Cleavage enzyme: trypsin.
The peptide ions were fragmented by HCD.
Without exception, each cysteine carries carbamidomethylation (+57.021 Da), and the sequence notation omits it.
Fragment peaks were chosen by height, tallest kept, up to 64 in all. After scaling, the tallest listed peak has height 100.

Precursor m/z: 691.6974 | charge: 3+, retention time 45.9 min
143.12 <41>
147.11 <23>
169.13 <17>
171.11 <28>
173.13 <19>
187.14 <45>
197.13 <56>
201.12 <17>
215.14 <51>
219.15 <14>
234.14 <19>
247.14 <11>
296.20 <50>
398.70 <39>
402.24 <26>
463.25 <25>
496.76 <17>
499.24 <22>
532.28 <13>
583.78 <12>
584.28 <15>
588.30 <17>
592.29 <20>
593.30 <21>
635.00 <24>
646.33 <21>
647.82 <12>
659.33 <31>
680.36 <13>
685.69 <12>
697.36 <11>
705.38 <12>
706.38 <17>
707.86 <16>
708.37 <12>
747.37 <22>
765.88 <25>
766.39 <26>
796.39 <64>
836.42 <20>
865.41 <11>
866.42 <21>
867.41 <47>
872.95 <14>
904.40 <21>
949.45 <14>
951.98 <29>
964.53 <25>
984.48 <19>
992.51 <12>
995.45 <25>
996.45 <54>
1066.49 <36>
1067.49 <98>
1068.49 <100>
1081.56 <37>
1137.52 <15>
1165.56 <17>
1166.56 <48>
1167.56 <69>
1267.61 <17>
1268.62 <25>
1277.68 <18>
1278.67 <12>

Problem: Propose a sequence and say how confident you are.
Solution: GISATLHVTSNPVHAADSPAK
Confidence in the match: very strong, 99%

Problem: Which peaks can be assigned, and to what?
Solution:
a2 143.12
y1 147.11
b2 171.11
y2-NH3 201.12
y8²⁺ 398.70
y4 402.24
y10²⁺ 496.76
y5-H2O 499.24
b11-H2O²⁺ 532.28
y6 588.30
y19³⁺ 635.00
y13²⁺ 647.82
y7 659.33
b7 680.36
p-H2O³⁺ 685.69
y14²⁺ 697.36
y15²⁺ 765.88
y15²⁺+i 766.39
y8 796.39
b17²⁺ 836.42
y17²⁺ 872.95
y19²⁺ 951.98
y10 992.51
b11 1081.56
b13 1277.68